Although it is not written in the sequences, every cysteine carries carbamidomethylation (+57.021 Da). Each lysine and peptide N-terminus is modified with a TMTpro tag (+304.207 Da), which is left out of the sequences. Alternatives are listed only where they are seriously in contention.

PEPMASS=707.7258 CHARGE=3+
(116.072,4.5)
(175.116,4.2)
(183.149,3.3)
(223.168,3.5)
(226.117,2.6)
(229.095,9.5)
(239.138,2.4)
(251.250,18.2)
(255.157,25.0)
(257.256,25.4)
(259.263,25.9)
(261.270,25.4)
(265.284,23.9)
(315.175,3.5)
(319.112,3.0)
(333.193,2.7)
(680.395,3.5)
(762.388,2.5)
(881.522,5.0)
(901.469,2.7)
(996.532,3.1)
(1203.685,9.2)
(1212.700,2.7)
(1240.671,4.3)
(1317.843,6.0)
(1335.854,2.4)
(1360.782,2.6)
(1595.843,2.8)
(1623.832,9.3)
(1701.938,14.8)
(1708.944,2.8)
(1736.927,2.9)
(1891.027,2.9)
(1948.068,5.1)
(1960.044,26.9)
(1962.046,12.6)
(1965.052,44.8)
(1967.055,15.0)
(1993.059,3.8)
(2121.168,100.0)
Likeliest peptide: DVNERPPQPQASIPLR
Probability: 0.90
Elemental formula: C86[13C]7H154N26[15N]2O28
Precursor error: -5.0 ppm
Intensity explained: 34%
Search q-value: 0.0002
Precursor neutral mass: 2120.156 Da
Stretches of unproven order: V2-E4, P6-Q8, P9-S12, P14-L15
Fragment annotation:
175.116,y1
680.395,y12++
762.388,b4
881.522,y8
901.469,b5-NH3
1203.685,y11
1240.671,b8
1595.843,a12
1623.832,b12
1701.938,y15
1736.927,b13
2121.168,parent

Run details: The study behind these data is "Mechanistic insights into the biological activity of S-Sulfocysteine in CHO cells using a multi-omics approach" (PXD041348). The sample derives from Cricetulus griseus. Conditions of this sample: run type: fraction series; strain: CHO-K1 GS; material: cells; extract: tryptic peptides, high pH reversed-phase fraction; fraction: fraction 2. Protease used: trypsin. The data come from timsTOF Pro.